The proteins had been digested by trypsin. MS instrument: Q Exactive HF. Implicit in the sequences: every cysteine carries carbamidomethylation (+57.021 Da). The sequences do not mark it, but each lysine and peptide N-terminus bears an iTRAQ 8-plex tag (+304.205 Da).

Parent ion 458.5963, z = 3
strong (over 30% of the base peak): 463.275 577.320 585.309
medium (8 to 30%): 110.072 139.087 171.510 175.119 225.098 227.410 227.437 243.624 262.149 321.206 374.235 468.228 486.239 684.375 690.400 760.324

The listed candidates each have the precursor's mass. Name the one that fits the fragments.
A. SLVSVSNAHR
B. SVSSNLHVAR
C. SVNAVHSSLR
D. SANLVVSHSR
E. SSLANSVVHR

(D)

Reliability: 0.99
Identified fragments: imm. H at 110.072; y1 at 175.119; internal-SH at 225.098; y4^2 at 243.624; y2 at 262.149; b2 at 463.275; y4-H2O at 468.228; y4 at 486.239; b3 at 577.320; y5 at 585.309; y6 at 684.375; b4 at 690.400